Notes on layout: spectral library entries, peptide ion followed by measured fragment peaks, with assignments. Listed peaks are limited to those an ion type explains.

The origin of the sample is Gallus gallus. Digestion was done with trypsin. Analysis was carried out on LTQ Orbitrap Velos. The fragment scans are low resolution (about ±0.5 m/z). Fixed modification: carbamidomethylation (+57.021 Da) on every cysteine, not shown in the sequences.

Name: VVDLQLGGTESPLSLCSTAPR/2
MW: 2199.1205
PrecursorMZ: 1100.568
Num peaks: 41
343.34 9 y3
531.36 17 y5
555.47 13 b5
668.50 22 b6
669.49 10 b6 isotope
691.46 55 y6
692.48 24 y6 isotope
725.51 8 b7
804.50 28 y7
805.49 13 y7 isotope
865.63 17 b9-18
878.65 15 y17-18(2+)
883.67 16 b9
884.58 8 b9 isotope
887.83 13 y17(2+)
891.56 71 y8
892.56 33 y8 isotope
992.73 8 y19-18(2+)
994.61 22 b10-18
1001.89 9 y19(2+)
1012.67 20 b10
1013.63 15 b10 isotope
1188.68 100 y11
1189.71 94 y11 isotope
1291.87 9 b13-18
1309.76 18 b13
1317.73 50 y12
1418.75 25 y13
1419.77 22 y13 isotope
1458.85 15 y14-17
1475.88 37 y14
1514.82 19 y15-18
1515.85 25 y15-17
1532.81 73 y15
1627.92 11 y16-18
1628.88 14 y16-17
1645.91 27 y16
1841.05 10 b18-17
1858.00 8 b18
1912.10 16 b19-17
1929.15 23 b19
How sure: very high, 98%

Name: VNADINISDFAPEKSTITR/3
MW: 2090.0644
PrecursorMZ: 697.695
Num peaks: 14
197.10 29 b2-17
214.08 87 b2
285.22 17 b3
466.26 28 y8(2+)
496.21 13 b5-17
501.76 20 y9(2+)
577.38 15 y5
733.07 18 y13(2+)
790.14 76 y14(2+)
846.80 27 y15(2+)
904.20 75 y16(2+)
931.63 38 y8
939.66 100 y17(2+)
1002.71 13 y9
How sure: very high, 99%